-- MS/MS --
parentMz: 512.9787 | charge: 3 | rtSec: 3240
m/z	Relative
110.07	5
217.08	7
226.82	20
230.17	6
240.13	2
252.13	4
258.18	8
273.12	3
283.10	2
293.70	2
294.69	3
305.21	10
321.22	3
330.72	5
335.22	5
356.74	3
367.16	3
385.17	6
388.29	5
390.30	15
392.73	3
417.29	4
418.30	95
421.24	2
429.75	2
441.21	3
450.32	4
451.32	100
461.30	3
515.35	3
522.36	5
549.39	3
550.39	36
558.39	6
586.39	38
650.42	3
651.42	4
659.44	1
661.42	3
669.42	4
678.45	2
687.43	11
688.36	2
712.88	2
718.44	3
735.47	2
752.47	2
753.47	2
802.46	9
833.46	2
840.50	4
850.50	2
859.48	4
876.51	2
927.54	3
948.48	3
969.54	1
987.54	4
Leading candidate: (tmtpro)-LPATDGQVK(tmtpro)
Certainty: 99%
Alternative assignments: none
Modifications: a TMTpro tag on the N-terminus and a TMTpro tag on K9; Molecular formula: C56[13C]14H119N13[15N]4O20; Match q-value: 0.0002; Neutral mass: 1535.914 Da; Order not fixed by the main ion series: none
Ion assignments: internal TD at 217.08; cleaved tag at 305.21; internal PATD at 385.17; a1+ at 390.30; b1+ at 418.30; y1+ at 451.32; b2+ at 515.35; y2+ at 550.39; a3+ at 558.39; b3+ at 586.39; a4+ at 659.44; y3-NH3+ at 661.42; b4-H2O+ at 669.42; y3+ at 678.45; b4+ at 687.43; y4-NH3+ at 718.44; y4+ at 735.47; b5+ at 802.46; y5+ at 850.50; b6+ at 859.48; b7-H2O+ at 969.54; b7+ at 987.54

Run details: Digestion protease: trypsin. Analysis was carried out on Orbitrap Fusion Lumos.